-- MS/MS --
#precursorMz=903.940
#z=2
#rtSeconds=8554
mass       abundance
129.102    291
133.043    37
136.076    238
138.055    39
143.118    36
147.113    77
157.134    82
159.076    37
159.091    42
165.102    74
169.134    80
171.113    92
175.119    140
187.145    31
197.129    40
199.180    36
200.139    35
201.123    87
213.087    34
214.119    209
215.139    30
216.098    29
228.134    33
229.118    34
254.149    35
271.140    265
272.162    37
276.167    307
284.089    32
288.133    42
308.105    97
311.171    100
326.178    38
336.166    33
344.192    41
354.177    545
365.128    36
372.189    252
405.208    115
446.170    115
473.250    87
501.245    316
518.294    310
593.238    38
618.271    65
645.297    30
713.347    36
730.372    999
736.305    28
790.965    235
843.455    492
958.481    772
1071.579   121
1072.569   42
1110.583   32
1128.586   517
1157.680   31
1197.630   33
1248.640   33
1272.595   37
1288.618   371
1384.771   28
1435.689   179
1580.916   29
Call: (+43.01)-GLGTFC(+57.02)GIDLPDLETR
Assignment confidence: good, 85%
Also possible: anything else, speculative, 15%
Mods: carbamylation on the N-terminus and carbamidomethylation on C6; Formula: C77H123N21O27S; Calculated mass: 1805.8618 Da; Matched intensity: 76%; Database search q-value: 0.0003
Matched peaks: C(cam) immonium = 133.043; internal LG-CO = 143.118; internal GT = 159.076; internal LG = 171.113; y1 = 175.119; internal ID-CO = 201.123; internal PD = 213.087; b2 = 214.119; internal ID = 229.118; internal LGT-H2O = 254.149; b3 = 271.140; internal LGT = 272.162; y2 = 276.167; internal FC(+57.02) = 308.105; a4 = 344.192; b4-H2O = 354.177; internal FC(+57.02)G = 365.128; b4 = 372.189; y3 = 405.208; internal C(+57.02)GID = 446.170; b5-H2O = 501.245; y4 = 518.294; y6-NH3 = 713.347; y6 = 730.372; b7 = 736.305; y7 = 843.455; y8 = 958.481; y9 = 1071.579; y10-H2O = 1110.583; y10 = 1128.586; y11 = 1288.618; y12 = 1435.689

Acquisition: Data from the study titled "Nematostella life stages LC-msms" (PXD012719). The sample material stems from Nematostella vectensis. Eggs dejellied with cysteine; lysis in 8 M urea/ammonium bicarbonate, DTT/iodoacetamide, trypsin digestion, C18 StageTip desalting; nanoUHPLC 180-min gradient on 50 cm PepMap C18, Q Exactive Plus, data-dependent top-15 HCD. Proteins were subjected to digestion with trypsin. Fragmentation was done with HCD.